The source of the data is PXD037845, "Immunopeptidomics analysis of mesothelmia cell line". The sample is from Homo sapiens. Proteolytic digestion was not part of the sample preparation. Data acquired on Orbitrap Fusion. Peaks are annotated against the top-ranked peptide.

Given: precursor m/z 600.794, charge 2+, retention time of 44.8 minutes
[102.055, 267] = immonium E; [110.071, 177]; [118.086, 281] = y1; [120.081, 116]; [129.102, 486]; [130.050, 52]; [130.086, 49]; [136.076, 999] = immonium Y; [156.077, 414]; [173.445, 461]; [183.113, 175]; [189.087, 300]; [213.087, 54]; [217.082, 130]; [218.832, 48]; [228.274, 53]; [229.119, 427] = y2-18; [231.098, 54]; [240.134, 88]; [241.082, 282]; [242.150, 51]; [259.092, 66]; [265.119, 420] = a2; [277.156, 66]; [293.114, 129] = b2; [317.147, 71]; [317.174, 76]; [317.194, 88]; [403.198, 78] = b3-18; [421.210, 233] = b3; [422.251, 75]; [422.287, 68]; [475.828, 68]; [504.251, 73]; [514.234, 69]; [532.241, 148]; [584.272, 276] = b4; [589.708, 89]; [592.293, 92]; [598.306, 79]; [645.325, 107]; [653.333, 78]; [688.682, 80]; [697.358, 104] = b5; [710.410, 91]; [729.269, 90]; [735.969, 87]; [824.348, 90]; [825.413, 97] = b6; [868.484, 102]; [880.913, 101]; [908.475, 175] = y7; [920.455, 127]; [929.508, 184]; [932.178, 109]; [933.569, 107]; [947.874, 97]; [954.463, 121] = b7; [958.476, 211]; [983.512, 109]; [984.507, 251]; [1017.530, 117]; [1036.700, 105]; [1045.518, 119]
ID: YEKYLQEEV
Certainty: 0.99
Theoretical neutral mass: 1199.5710 Da; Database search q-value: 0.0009; Protein match: Septin-9 (SEPTIN9, Q9UHD8); Species: Homo sapiens; Precursor neutral mass: 1199.573 Da